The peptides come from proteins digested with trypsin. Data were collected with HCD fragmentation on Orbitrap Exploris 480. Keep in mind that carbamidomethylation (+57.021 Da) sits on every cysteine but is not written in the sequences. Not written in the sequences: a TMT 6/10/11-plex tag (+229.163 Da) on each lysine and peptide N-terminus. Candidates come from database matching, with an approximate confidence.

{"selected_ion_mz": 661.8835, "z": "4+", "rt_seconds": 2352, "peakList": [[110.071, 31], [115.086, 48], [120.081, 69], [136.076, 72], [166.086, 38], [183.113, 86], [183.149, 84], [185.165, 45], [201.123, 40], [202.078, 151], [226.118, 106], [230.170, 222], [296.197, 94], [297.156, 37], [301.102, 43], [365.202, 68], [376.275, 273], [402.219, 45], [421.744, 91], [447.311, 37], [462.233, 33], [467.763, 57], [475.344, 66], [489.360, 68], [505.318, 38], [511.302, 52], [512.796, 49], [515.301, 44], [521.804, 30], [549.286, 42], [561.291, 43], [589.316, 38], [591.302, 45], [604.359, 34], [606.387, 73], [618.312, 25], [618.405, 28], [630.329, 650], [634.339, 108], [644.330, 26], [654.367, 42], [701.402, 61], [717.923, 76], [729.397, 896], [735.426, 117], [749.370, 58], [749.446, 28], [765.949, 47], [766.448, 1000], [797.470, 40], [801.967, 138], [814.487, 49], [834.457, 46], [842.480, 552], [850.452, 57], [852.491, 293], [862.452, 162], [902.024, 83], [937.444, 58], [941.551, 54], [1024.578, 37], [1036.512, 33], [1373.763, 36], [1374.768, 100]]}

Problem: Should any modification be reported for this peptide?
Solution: No.

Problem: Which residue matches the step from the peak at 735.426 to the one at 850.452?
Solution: Spacing 115.026 -> aspartate (D), residue mass 115.027.

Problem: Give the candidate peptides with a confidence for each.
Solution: GDIDVLVTAPINKDEMVK
How sure: very high

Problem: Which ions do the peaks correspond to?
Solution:
* 183.113 = int(VT-18)
* 201.123 = int(VT)
* 230.170 = tag ion
* 376.275 = y1
* 402.219 = b2
* 475.344 = y2
* 511.302 = y9^3
* 515.301 = b3
* 604.359 = y6^2
* 606.387 = y3
* 630.329 = b4
* 701.402 = a5
* 717.923 = y8^2
* 729.397 = b5
* 735.426 = y4
* 766.448 = y9^2
* 797.470 = int(PINKD)
* 801.967 = y10^2
* 814.487 = a6
* 842.480 = b6
* 850.452 = y5
* 852.491 = y11^2
* 902.024 = y12^2
* 941.551 = b7
* 1024.578 = b8-18

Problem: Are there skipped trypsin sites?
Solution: The sequence shows 1: after K13.